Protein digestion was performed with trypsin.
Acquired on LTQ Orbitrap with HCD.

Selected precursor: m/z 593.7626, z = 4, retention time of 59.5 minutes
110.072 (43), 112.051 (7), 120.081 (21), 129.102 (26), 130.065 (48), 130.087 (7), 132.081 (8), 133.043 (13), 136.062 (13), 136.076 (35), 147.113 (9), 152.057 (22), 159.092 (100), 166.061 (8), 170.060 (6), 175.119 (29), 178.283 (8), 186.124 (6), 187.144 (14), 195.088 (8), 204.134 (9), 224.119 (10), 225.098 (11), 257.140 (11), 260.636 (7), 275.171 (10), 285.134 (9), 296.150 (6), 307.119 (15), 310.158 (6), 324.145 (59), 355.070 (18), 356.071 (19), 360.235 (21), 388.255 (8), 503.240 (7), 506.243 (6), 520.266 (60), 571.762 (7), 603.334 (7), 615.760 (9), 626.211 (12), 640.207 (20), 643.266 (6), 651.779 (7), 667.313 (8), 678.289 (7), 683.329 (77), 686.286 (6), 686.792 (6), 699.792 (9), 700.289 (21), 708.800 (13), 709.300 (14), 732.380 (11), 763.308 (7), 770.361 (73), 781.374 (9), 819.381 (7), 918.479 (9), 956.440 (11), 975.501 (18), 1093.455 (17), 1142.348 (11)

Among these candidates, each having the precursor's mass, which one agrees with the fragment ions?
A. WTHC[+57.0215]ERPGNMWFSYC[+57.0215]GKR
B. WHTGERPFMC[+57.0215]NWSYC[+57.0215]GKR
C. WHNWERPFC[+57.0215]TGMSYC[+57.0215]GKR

B fits best. Tally of matched b and y ions: 6 for A, 13 for B and 7 for C.

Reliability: secure
Fragment annotation: imm. H at 110.072; imm. F at 120.081; imm. C(cam) at 133.043; imm. Y at 136.076; imm. W at 159.092; y1 at 175.119; int. GK at 186.124; y4++ at 260.636; a2 at 296.150; b2 at 324.145; y3 at 360.235; y4-NH3 at 503.240; b8++ at 506.243; y4 at 520.266; b9++ at 571.762; y9++ at 615.760; b10-NH3++ at 643.266; b10++ at 651.779; y5 at 683.329; b11-H2O++ at 699.792; b11-NH3++ at 700.289; b11++ at 708.800; b11++ 13C at 709.300; y6 at 770.361; y7 at 956.440